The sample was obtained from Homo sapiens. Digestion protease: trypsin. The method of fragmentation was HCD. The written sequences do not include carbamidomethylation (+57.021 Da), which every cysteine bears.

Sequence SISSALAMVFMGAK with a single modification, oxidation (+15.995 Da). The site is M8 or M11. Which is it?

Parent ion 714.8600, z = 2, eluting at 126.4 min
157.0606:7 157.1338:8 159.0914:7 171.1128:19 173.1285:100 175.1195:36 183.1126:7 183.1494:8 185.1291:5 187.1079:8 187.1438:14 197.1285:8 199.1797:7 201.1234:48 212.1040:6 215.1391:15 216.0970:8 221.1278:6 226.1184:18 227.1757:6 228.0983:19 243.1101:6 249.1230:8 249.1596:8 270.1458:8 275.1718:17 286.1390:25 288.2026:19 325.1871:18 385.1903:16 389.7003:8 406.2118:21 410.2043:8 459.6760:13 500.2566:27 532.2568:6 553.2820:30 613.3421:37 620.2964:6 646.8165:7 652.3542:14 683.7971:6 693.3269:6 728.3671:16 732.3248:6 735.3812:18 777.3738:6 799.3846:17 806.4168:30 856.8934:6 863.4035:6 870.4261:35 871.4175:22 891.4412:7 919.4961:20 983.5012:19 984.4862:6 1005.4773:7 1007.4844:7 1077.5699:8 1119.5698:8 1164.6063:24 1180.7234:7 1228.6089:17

Looking at y_4+ at 406.2118, y_5+ at 553.2820 and y_6+ at 652.3542, the match is with M8, not with M11. With the modification at M8, the peptide reads SISSALAM[Oxidation]VFMGAK.

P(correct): 90%
Marked peaks:
y_3+	275.17
y_4+	406.21
y_5+	553.28
y_6+	652.35
y_7+	799.38
y_8+	870.43
y_9+	983.50
y_12+	1228.61
b_2+	201.12
b_8+	777.37
y_7-CH4SO+	735.38
y_11-CH4SO+	1077.57
y_12-CH4SO+	1164.61
b_2-H2O+	183.11
b_3-H2O+	270.15
a_2+	173.13